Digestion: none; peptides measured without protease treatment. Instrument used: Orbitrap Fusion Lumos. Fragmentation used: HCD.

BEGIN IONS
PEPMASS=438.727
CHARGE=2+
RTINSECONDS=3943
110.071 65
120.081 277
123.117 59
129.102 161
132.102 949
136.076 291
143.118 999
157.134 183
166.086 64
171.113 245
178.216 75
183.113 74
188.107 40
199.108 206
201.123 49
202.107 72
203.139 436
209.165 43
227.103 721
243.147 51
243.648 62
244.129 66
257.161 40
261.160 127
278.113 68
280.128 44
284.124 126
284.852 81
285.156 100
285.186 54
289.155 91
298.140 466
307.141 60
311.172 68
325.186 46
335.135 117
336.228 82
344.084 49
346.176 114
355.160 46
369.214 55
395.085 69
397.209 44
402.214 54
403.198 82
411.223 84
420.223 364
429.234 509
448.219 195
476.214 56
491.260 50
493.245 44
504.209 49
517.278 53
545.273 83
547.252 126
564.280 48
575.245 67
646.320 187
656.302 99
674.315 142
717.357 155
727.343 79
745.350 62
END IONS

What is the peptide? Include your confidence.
{"GLGGYPEAI": "99%"}

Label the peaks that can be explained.
132.102 → y1
136.076 → imm. Y
143.118 → a2
171.113 → b2
199.108 → internal PE-CO
203.139 → y2
227.103 → internal PE
257.161 → a4
278.113 → internal GGY
280.128 → internal PEA-H2O
285.156 → b4
298.140 → internal PEA
411.223 → y4-H2O
420.223 → a5
429.234 → y4
448.219 → b5
517.278 → a6
545.273 → b6
646.320 → a7
656.302 → b7-H2O
674.315 → b7
717.357 → a8
727.343 → b8-H2O
745.350 → b8

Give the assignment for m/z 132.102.
m/z 132.102 is labelled y1, which refers to the last residue (I), charge 1+.